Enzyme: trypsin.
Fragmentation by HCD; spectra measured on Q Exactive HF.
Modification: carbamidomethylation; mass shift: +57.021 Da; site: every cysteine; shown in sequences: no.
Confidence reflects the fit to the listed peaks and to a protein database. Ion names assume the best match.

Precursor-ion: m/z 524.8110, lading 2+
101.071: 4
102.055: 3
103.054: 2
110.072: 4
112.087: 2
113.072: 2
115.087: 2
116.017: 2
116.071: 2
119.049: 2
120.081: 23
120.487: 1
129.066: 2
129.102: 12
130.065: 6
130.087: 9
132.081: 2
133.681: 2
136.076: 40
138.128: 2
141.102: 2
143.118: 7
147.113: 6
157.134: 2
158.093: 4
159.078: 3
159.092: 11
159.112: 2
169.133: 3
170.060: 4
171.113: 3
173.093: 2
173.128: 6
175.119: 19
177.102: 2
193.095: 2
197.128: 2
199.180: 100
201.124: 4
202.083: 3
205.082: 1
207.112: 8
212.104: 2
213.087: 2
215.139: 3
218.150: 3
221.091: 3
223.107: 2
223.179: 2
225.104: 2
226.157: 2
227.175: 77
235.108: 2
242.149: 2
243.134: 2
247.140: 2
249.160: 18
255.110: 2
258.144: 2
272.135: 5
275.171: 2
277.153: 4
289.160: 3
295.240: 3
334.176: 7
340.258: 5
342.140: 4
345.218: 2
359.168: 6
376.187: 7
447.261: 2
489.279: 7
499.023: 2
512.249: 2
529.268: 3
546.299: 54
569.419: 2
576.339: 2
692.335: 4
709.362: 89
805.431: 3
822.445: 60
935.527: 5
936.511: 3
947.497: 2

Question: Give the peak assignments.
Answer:
ion	m/z
y1+	175.119
y2+	289.160
y3+	376.187
y4+	489.279
y5+	546.299
y6+	709.362
y7+	822.445
y8+	935.527
b2+	227.175
b3+	340.258
y1-NH3+	158.093
y2-NH3+	272.135
y3-NH3+	359.168
y5-NH3+	529.268
y6-NH3+	692.335
y7-NH3+	805.431
a2+	199.180
int(GI-CO)	143.118
int(GI)	171.113
int(IS-CO)	173.128
int(YG-CO)	193.095
int(IS)	201.124
int(SN)	202.083
int(YG)	221.091
int(IY-CO)	249.160
int(GIS)	258.144
int(IY)	277.153
int(IYG)	334.176
int(LIYG)	447.261
immonium R-NH3	112.087
immonium Y	136.076

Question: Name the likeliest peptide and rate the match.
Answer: LLIYGISNR (0.99)

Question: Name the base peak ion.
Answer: It is a2+ at m/z 199.180: the first 2 residues (LL), charge 1+, minus CO.